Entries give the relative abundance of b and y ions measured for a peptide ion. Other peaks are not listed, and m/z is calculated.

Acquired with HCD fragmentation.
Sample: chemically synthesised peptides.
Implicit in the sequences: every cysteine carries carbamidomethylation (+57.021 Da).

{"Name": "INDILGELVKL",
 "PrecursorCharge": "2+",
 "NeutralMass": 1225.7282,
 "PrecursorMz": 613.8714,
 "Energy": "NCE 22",
 "data": [[132.102, 0.05, "y1+"], [228.134, 0.49, "b2+"], [260.197, 0.68, "y2+"], [343.161, 0.60, "b3+"], [359.265, 0.13, "y3+"], [456.245, 0.58, "b4+"], [472.349, 0.15, "y4+"], [548.324, 0.15, "b10++"], [557.329, 0.08, "y10++"], [569.329, 0.29, "b5+"], [601.392, 0.07, "y5+"], [626.351, 0.03, "b6+"], [658.413, 0.87, "y6+"], [755.393, 0.15, "b7+"], [771.497, 1.00, "y7+"], [868.477, 0.15, "b8+"], [884.582, 0.27, "y8+"], [967.546, 0.51, "b9+"], [999.608, 0.82, "y9+"], [1095.641, 0.04, "b10+"], [1113.651, 0.37, "y10+"]]}

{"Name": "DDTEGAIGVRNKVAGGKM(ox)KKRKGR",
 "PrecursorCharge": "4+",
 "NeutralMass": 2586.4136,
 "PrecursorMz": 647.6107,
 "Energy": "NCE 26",
 "data": [[231.061, 0.13, "b2+"], [332.109, 0.12, "b3+"], [444.607, 0.05, "y12+++"], [461.151, 0.04, "b4+"], [577.353, 0.07, "y15+++"], [581.354, 0.08, "y10++"], [589.210, 0.07, "b6+"], [610.376, 0.06, "y16+++"], [616.872, 0.28, "y11++"], [629.383, 0.47, "y17+++"], [666.406, 0.16, "y12++"], [667.078, 0.30, "y18+++"], [678.349, 0.16, "b13++"], [690.757, 0.14, "y19+++"], [702.294, 0.03, "b7+"], [709.764, 1.00, "y20+++"], [752.778, 0.44, "y21+++"], [786.461, 0.34, "y22+++"], [824.803, 0.03, "y23+++"]]}

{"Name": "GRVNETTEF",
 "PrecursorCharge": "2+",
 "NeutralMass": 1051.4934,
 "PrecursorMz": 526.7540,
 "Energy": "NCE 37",
 "data": [[166.086, 1.00, "y1+"], [214.130, 0.08, "b2+"], [278.646, 0.03, "b5++"], [295.129, 0.02, "y2+"], [313.198, 0.04, "b3+"], [427.241, 0.24, "b4+"], [556.284, 0.49, "b5+"], [657.331, 0.28, "b6+"], [758.379, 0.37, "b7+"], [887.422, 0.51, "b8+"]]}

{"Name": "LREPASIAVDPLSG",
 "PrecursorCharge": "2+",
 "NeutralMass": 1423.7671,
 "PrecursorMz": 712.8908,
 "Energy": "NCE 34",
 "data": [[163.071, 0.10, "y2+"], [270.192, 0.03, "b2+"], [276.155, 0.04, "y3+"], [373.208, 0.30, "y4+"], [384.224, 0.07, "b7++"], [399.235, 0.06, "b3+"], [419.743, 0.13, "b8++"], [469.277, 0.03, "b9++"], [488.235, 0.06, "y5+"], [526.790, 0.03, "b10++"], [567.325, 0.04, "b5+"], [575.317, 0.04, "b11++"], [631.859, 0.01, "b12++"], [654.357, 0.13, "b6+"], [767.441, 0.20, "b7+"], [838.478, 0.31, "b8+"], [937.547, 0.25, "b9+"], [1052.573, 1.00, "b10+"], [1149.626, 0.01, "b11+"], [1262.710, 0.04, "b12+"]]}

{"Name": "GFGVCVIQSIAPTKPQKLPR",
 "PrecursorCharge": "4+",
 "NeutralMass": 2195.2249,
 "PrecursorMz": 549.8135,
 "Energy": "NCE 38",
 "data": [[175.119, 0.10, "y1+"], [205.097, 0.20, "b2+"], [262.119, 0.19, "b3+"], [272.172, 0.17, "y2+"], [355.557, 0.16, "y9+++"], [361.187, 0.08, "b4+"], [369.735, 0.16, "y6++"], [379.236, 0.02, "y10+++"], [385.256, 0.08, "y3+"], [433.782, 0.18, "y7++"], [484.306, 0.08, "y8++"], [513.351, 0.06, "y4+"], [521.218, 0.09, "b5+"], [532.832, 0.90, "y9++"], [559.345, 0.06, "y15+++"], [568.351, 0.63, "y10++"], [620.286, 0.12, "b6+"], [624.893, 0.08, "y11++"], [641.409, 0.05, "y5+"], [668.409, 0.24, "y12++"], [732.438, 0.09, "y13++"], [733.370, 0.03, "b7+"], [738.462, 1.00, "y6+"], [788.980, 0.08, "y14++"], [838.515, 0.03, "y15++"], [861.429, 0.02, "b8+"], [866.557, 0.08, "y7+"], [948.461, 0.02, "b9+"], [967.605, 0.10, "y8+"], [1064.657, 0.24, "y9+"], [1135.695, 0.10, "y10+"], [1335.811, 0.03, "y12+"]]}

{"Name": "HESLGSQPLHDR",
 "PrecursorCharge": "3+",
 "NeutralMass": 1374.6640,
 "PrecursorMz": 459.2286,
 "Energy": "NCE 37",
 "data": [[175.119, 0.58, "y1+"], [214.106, 0.14, "y3++"], [234.116, 0.02, "b4++"], [262.627, 0.01, "b5++"], [267.109, 0.52, "b2+"], [270.648, 0.03, "y4++"], [290.146, 0.17, "y2+"], [319.174, 0.12, "y5++"], [354.141, 0.22, "b3+"], [370.172, 0.02, "b7++"], [383.204, 0.01, "y6++"], [418.698, 0.01, "b8++"], [427.205, 0.56, "y3+"], [455.230, 0.02, "y8++"], [467.225, 0.13, "b4+"], [524.246, 0.35, "b5+"], [540.289, 0.35, "y4+"], [543.770, 0.01, "b10++"], [611.278, 0.13, "b6+"], [637.342, 1.00, "y5+"], [739.337, 0.08, "b7+"], [765.400, 0.02, "y6+"], [852.432, 0.02, "y7+"], [909.454, 0.08, "y8+"], [1022.538, 0.01, "y9+"]]}

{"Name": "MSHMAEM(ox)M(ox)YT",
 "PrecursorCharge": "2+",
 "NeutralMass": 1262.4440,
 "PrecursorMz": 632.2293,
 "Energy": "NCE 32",
 "data": [[120.066, 0.12, "y1+"], [283.129, 0.26, "y2+"], [356.139, 0.36, "b3+"], [417.651, 1.00, "b7++"], [430.164, 0.05, "y3+"], [487.179, 0.22, "b4+"], [491.168, 0.21, "b8++"], [558.216, 0.20, "b5+"], [687.259, 0.35, "b6+"], [834.294, 0.65, "b7+"], [981.330, 0.40, "b8+"]]}

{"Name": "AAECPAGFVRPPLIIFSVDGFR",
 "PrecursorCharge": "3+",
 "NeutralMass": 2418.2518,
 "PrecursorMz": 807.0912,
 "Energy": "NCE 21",
 "data": [[143.081, 0.07, "b2+"], [272.124, 0.09, "b3+"], [379.209, 0.04, "y3+"], [414.206, 0.01, "y7++"], [432.155, 0.29, "b4+"], [470.748, 0.01, "y8++"], [494.236, 0.02, "y4+"], [529.208, 0.02, "b5+"], [530.256, 0.02, "b10++"], [593.304, 0.01, "y5+"], [600.245, 0.05, "b6+"], [657.266, 0.01, "b7+"], [680.336, 0.06, "y6+"], [680.885, 0.06, "y12++"], [683.850, 0.03, "b13++"], [740.392, 0.07, "b14++"], [758.935, 0.08, "y13++"], [796.935, 0.06, "b15++"], [804.334, 0.02, "b8+"], [808.470, 0.08, "y14++"], [827.405, 0.07, "y7+"], [870.469, 0.02, "b16++"], [882.004, 0.04, "y15++"], [903.403, 0.03, "b9+"], [910.515, 0.13, "y16++"], [913.985, 0.01, "b17++"], [940.489, 0.05, "y8+"], [946.033, 0.06, "y17++"], [994.559, 1.00, "y18++"], [1021.032, 0.01, "b19++"], [1053.573, 0.02, "y9+"], [1059.504, 0.02, "b10+"], [1074.575, 0.11, "y19++"], [1139.096, 0.04, "y20++"], [1360.762, 0.02, "y12+"]]}

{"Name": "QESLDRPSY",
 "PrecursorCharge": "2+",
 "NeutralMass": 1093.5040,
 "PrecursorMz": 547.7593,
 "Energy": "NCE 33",
 "data": [[182.081, 0.12, "y1+"], [258.108, 0.08, "b2+"], [269.113, 0.05, "y2+"], [345.140, 0.02, "b3+"], [366.166, 0.19, "y3+"], [457.222, 0.20, "b8++"], [522.267, 0.32, "y4+"], [637.294, 0.85, "y5+"], [750.378, 0.29, "y6+"], [837.410, 1.00, "y7+"], [966.453, 0.14, "y8+"]]}

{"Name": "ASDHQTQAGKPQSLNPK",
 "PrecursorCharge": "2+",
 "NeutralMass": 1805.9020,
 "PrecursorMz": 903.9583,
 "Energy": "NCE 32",
 "data": [[244.166, 0.53, "y2+"], [358.208, 0.40, "y3+"], [411.162, 0.24, "b4+"], [539.221, 0.62, "b5+"], [640.269, 0.23, "b6+"], [767.410, 0.47, "y14++"], [768.327, 0.38, "b7+"], [782.379, 0.23, "b15++"], [783.436, 1.00, "y7+"], [839.364, 0.24, "b8+"], [968.552, 0.28, "y9+"], [1024.481, 0.31, "b10+"], [1039.589, 0.31, "y10+"], [1167.648, 0.20, "y11+"], [1268.696, 0.43, "y12+"], [1396.754, 0.15, "y13+"], [1563.751, 0.25, "b15+"]]}

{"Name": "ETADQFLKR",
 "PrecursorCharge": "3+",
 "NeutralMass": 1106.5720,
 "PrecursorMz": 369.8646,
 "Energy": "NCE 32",
 "data": [[175.119, 1.00, "y1+"], [208.653, 0.01, "y3++"], [282.187, 0.03, "y4++"], [303.214, 0.10, "y2+"], [346.216, 0.04, "y5++"], [403.730, 0.11, "y6++"], [416.298, 0.17, "y3+"], [439.248, 0.10, "y7++"], [563.366, 0.26, "y4+"], [691.425, 0.07, "y5+"], [806.452, 0.05, "y6+"], [877.489, 0.01, "y7+"]]}